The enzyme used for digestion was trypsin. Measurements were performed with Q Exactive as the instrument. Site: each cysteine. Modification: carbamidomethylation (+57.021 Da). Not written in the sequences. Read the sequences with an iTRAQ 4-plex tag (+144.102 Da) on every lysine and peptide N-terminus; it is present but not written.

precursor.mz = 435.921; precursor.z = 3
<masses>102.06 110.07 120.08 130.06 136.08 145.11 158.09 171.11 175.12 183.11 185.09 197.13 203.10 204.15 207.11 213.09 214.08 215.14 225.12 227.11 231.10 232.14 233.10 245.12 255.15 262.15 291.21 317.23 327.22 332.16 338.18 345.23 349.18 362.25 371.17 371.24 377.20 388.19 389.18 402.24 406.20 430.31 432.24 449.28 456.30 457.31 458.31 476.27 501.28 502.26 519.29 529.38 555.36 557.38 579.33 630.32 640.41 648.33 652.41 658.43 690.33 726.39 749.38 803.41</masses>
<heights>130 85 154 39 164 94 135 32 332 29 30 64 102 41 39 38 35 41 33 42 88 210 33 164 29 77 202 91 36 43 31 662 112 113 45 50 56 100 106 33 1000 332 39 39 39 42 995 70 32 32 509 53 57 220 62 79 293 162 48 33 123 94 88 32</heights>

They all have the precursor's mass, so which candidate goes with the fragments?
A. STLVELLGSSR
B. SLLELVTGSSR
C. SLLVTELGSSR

Chosen: C (SLLVTELGSSR). b and y ion matches: 6 for A, 7 for B and 12 for C.

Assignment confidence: very strong, 99%
Fragment assignments: 102.06 is imm(E); 145.11 is tag ion; 158.09 is y1-NH3; 171.11 is internal LG; 175.12 is y1; 203.10 is internal TE-CO; 204.15 is a1; 213.09 is internal TE-H2O; 231.10 is internal TE; 232.14 is b1; 245.12 is y2-NH3; 262.15 is y2; 317.23 is a2; 327.22 is b2-H2O; 332.16 is y3-NH3; 345.23 is b2; 349.18 is y3; 388.19 is y4-H2O; 389.18 is y4-NH3; 406.20 is y4; 430.31 is a3; 458.31 is b3; 501.28 is y5-H2O; 502.26 is y5-NH3; 519.29 is y5; 529.38 is a4; 557.38 is b4; 630.32 is y6-H2O; 640.41 is b5-H2O; 648.33 is y6; 658.43 is b5; 749.38 is y7